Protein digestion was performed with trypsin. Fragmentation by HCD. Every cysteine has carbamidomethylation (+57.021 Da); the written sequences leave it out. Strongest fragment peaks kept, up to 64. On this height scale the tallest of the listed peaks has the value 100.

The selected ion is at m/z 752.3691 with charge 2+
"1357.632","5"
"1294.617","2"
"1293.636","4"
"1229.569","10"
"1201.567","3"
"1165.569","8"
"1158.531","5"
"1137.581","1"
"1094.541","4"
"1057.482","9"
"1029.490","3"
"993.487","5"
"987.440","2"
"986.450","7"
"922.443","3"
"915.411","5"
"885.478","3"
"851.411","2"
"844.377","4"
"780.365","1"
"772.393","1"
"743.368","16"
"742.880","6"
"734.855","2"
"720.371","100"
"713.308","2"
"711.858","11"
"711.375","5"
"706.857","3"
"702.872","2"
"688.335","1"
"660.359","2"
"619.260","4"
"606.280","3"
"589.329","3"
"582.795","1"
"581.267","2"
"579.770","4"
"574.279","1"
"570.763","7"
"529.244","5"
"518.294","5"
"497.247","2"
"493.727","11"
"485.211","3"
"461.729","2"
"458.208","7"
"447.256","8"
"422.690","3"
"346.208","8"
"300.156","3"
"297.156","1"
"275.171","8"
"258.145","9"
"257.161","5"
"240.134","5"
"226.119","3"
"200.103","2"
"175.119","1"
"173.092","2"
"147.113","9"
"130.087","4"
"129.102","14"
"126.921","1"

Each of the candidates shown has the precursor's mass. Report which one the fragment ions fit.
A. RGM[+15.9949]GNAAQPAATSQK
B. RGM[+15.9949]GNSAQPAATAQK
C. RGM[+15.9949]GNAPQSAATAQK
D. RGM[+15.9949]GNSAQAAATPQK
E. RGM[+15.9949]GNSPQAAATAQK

E, namely RGM[+15.9949]GNSPQAAATAQK.

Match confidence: 99%
Matched peaks:
y1: 147.11
y2: 275.17
y3: 346.21
y4: 447.26
y5: 518.29
y6: 589.33
y9: 885.48
b6: 619.26
b8: 844.38
b8++: 422.69
b9: 915.41
b9++: 458.21
b10: 986.45
b10++: 493.73
b11: 1057.48
b11++: 529.24
b12: 1158.53
b12++: 579.77
b13: 1229.57
b14: 1357.63
y1-H2O: 129.10
y1-NH3: 130.09
y2-H2O: 257.16
y2-NH3: 258.15
b9-CH4SO: 851.41
b10-CH4SO: 922.44
b10-NH3++: 485.21
b11-CH4SO: 993.49
b12-H2O++: 570.76
b13-CH4SO: 1165.57
b13-H2O++: 606.28
b14-CH4SO: 1293.64
a11: 1029.49
a13: 1201.57
prec-CH4SO++: 720.37
prec-H2O++: 743.37
internal-AT: 173.09
internal-QA: 200.10
internal-PQ: 226.12
internal-PQA: 297.16